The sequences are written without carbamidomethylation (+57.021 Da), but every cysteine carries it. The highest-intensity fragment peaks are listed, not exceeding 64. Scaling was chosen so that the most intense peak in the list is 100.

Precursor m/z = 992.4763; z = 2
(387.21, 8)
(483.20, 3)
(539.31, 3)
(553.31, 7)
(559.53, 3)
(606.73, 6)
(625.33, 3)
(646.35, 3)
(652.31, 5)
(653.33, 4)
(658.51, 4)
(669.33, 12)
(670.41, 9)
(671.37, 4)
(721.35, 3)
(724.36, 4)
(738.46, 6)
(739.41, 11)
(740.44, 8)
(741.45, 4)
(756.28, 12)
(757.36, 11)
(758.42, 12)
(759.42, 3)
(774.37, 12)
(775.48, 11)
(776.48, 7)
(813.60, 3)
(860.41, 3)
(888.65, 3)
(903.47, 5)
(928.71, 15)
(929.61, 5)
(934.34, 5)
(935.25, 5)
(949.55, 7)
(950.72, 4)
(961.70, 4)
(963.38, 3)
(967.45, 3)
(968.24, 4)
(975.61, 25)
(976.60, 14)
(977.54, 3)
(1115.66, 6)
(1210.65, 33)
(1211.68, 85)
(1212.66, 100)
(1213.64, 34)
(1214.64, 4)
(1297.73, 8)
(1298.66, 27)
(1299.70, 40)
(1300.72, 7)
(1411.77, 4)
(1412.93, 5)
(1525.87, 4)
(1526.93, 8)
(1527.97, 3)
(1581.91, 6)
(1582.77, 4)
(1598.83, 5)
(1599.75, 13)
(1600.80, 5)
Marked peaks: y(3) = 387.21 | y(5) = 646.35 | y(7) = 903.47 | y(10) = 1210.65 | y(11) = 1297.73 | b(7)-H2O = 669.33 | y(6)-H2O or b(8)-H2O = 756.28 | y(6) or b(8) = 774.37
Ranked matches:
1. EGSSVNLSPPLEQCVPDR (prob. 0.55)
2. something else (prob. 0.45)
Precursor neutral mass: 1982.938 Da

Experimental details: Taxonomy: Homo sapiens. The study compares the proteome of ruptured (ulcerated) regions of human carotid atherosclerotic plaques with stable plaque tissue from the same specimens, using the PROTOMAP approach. Sample conditions: material: carotid atherosclerotic plaque tissue; clinical group: carotid atherosclerosis; method: SDS-PAGE in-gel tryptic digest, label-free LC-MS/MS; fraction: gel band 10. Protease used: trypsin. Fragment ions were generated by CID. Fragment tolerance: 0.5 m/z.